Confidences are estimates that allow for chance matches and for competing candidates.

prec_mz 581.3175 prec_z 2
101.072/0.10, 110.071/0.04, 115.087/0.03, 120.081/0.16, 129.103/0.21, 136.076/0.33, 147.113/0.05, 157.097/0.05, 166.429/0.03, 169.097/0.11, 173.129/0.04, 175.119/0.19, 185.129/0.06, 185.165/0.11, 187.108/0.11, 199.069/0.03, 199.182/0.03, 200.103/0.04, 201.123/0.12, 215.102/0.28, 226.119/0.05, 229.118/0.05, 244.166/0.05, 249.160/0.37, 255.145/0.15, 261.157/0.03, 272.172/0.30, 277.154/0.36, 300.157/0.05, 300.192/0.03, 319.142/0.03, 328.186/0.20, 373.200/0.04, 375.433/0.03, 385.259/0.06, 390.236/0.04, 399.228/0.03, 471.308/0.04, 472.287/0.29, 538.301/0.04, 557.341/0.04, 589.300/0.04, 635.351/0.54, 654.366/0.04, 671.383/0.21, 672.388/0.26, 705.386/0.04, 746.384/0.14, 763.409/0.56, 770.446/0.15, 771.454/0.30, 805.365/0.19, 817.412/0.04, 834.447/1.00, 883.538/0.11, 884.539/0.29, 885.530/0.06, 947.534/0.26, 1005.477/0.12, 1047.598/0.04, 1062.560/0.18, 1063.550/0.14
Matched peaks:
175.119	y1 +R
272.172	y2 +P
385.259	y3 +L
472.287	y4 +S
635.351	y5 +Y
763.409	y6 +Q
834.447	y7 +A
947.534	y8 +I
1062.560	y9 +D
215.102	b2 +VD
328.186	b3 +I
399.228	b4 +A
255.145	y2-17
746.384	y6-17
373.200	y6-18^2
817.412	y7-17
187.108	a2
300.192	a3
173.129	int SL-28
185.129	int IA
200.103	int AQ
201.123	int SL
229.118	int DI
300.157	int DIA
101.072	Q immonium
136.076	Y immonium
Sequence: VDIAQYSLPR (prob. 99%)
Modifications: none
Elemental formula: C52H84N14O16
Error: +1.3 ppm
Intensity explained: 57%
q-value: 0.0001
Observed mass: 1160.620 Da

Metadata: The protease used was trypsin. Source instrument: Q Exactive.